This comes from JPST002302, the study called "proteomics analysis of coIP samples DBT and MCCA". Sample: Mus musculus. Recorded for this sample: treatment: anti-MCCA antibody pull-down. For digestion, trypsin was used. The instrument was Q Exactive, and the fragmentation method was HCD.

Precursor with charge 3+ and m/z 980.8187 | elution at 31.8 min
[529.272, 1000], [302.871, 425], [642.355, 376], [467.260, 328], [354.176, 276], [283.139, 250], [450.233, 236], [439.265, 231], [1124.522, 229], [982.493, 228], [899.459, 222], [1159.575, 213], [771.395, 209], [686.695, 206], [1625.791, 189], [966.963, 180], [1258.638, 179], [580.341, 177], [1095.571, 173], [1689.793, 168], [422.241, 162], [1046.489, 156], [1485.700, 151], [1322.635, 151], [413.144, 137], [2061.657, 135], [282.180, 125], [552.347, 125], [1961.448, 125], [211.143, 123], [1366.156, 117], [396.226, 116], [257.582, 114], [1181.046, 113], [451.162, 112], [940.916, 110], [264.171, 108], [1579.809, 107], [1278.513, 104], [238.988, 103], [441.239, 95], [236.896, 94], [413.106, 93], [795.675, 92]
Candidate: LPANALLGEEN(deam)KGFYYLM(ox)QELPQER (confidence 95%)
PTMs: deamidation on N11 and oxidation on M18
Molecular formula: C132H202N32O42S
Theoretical neutral mass: 2939.4375 Da
Precursor mass error: -1.1 ppm
Intensity explained: 72%
Source protein: Long-chain specific acyl-CoA dehydrogenase, mitochondrial (Acadl, P51174)
Neutral mass: 2939.434 Da
Residues whose order the peaks leave open: L1-P2, G8-E10, N11-K12, G13-F14, P22-R25
What each peak is:
[529.272, 1000] [y4], [302.871, 425] [none], [642.355, 376] [y5], [467.260, 328] [b5], [354.176, 276] [internal-PANA], [283.139, 250] [internal-PAN], [450.233, 236] [y7^2], [439.265, 231] [a5], [1124.522, 229] [y18^2], [982.493, 228] [y8-64], [899.459, 222] [y7], [1159.575, 213] [y9], [771.395, 209] [y6], [686.695, 206] [none], [1625.791, 189] [y13-64], [966.963, 180] [y15^2], [1258.638, 179] [y10-64], [580.341, 177] [b6], [1095.571, 173] [y9-64], [1689.793, 168] [y13], [422.241, 162] [none], [1046.489, 156] [y8], [1485.700, 151] [y11], [1322.635, 151] [y10], [413.144, 137] [none], [2061.657, 135] [none], [282.180, 125] [b3], [552.347, 125] [a6], [1961.448, 125] [none], [211.143, 123] [b2], [1366.156, 117] [none], [396.226, 116] [b4], [257.582, 114] [none], [1181.046, 113] [y19^2], [451.162, 112] [none], [940.916, 110] [none], [264.171, 108] [b3-18], [1579.809, 107] [none], [1278.513, 104] [none], [238.988, 103] [none], [441.239, 95] [none], [236.896, 94] [none], [413.106, 93] [none], [795.675, 92] [none]